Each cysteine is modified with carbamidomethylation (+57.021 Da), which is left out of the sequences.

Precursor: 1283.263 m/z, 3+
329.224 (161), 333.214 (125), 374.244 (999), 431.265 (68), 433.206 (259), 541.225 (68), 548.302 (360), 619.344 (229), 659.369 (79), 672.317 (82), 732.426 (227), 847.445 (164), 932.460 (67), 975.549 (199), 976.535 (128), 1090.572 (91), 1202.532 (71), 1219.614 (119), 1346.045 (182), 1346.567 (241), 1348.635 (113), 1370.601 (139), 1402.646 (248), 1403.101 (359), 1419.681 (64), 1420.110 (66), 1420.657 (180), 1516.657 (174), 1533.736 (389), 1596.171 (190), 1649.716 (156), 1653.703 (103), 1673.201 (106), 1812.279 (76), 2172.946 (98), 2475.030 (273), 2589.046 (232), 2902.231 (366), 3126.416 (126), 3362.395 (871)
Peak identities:
  333.21 y3+ +VSK
  548.30 y5+ +SQ
  619.34 y6+ +A
  732.43 y7+ +L
  847.45 y8+ +D
  975.55 y9+ +K
  1090.57 y10+ +D
  1219.61 y11+ +E
  1348.64 y12+ +E
  1419.68 y13+ +A
  1533.74 y14+ +N
  2172.95 y19+
  2589.05 y23+
  2902.23 y26+ +VLT
  374.24 b3+ +IIF
  659.37 b6+ +LGD
  1402.65 y13-NH3+
  431.27 int(IFLG)
  433.21 int(FLGD)
Best match: IIFLGDGTEVLTDADDTEM(ox)FDNAEEDKDLASQVSK
Confidence in the match: fairly confident
Formula: C163H255N39O66S; Theoretical neutral mass: 3846.7517 Da; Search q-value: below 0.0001; Neutral mass: 3846.767 Da; Residues whose order the peaks leave open: I1-F3, L4-D6, G7-E9, V10-T12, D13-D16, T17-D21, S31-Q32, V33-K35

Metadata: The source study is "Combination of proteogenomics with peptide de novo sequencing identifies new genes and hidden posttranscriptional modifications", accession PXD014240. The sample analysed here came from Sordaria macrospora. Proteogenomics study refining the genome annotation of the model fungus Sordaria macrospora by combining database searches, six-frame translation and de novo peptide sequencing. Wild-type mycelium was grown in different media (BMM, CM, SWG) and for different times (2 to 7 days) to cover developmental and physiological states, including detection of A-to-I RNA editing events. The sample: strain: R19027 (wild type); genotype: wild type; genome: PRJNA391581; material: mycelium; time: 7 days; medium: BMM liquid medium; method: trypsin digestion, pH 8. Proteins were digested with trypsin.